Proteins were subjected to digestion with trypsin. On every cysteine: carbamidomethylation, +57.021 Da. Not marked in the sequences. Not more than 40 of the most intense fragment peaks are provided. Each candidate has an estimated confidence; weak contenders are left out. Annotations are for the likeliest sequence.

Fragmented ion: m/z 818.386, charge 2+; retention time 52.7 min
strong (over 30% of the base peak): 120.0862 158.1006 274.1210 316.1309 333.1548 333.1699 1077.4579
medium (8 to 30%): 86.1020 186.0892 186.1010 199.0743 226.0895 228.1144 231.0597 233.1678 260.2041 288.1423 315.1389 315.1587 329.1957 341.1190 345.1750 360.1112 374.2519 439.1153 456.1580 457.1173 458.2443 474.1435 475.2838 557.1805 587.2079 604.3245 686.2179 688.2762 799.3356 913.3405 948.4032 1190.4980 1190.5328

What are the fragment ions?
y(2) +LK at 260.2041 | y(3) +N at 374.2519 | y(4) +T at 475.2838 | y(5) +E at 604.3245 | y(8) +NDD at 948.4032 | y(9) +E at 1077.4579 | y(10) +L at 1190.5328 | b(2) +NA at 186.0892 | b(3) +F at 333.1548 | y(4)-NH3 at 458.2443 | b(3)-H2O at 315.1389 | b(3)-NH3 at 316.1309 | int ENDD at 474.1435

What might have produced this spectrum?
NAFILENDDETNLK
ID confidence: firm

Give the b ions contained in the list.
b2 and b3.

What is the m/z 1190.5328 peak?
The ion y(10) accounts for m/z 1190.5328: the last 10 residues (LENDDETNLK), charge 1+.